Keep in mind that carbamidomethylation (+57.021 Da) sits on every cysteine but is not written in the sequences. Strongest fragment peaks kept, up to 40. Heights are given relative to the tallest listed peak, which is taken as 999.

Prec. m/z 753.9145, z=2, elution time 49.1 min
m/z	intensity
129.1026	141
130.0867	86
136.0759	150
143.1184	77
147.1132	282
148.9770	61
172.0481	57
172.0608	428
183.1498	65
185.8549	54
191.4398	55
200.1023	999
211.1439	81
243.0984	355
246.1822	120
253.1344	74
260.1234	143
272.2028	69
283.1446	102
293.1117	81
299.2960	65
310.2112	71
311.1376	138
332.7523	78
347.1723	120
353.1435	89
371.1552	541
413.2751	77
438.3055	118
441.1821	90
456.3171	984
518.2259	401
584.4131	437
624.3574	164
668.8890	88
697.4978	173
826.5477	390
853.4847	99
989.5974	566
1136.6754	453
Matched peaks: 147.1132 [y1 +K]; 246.1822 [y2 +V]; 456.3171 [y4 +PL]; 584.4131 [y5 +K]; 697.4978 [y6 +I]; 826.5477 [y7 +E]; 989.5974 [y8 +Y]; 1136.6754 [y9 +F]; 172.0608 [b1 +[+42.0106]-E]; 243.0984 [b2 +A]; 371.1552 [b3 +Q]; 518.2259 [b4 +F]; 129.1026 [y1-H2O]; 130.0867 [y1-NH3]; 438.3055 [y4-H2O]; 624.3574 [y10-NH3++]; 353.1435 [b3-H2O]; 183.1498 [internal-PL-CO]; 200.1023 [internal-AQ]; 211.1439 [internal-PL]; 283.1446 [internal-FY-CO]; 293.1117 [internal-YE]; 310.2112 [internal-PLV]; 311.1376 [internal-FY]; 347.1723 [internal-AQF]; 136.0759 [immonium Y]
Best match: [+42.0106]-EAQFYEIKPLVK 99%
PTMs: acetylation on the N-terminus | Formula: C72H111N15O20 | Monoisotopic mass: 1505.8130 Da | Error: +1.0 ppm | Explained intensity: 87% | Protein: BTB/POZ domain-containing protein KCTD14 (KCTD14, Q9BQ13) | Taxon: Homo sapiens | Observed mass: 1505.814 Da | Order taken from the database: P9-L10

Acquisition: The sample originates from Homo sapiens. Digestion: trypsin. Which fragmentation method? HCD.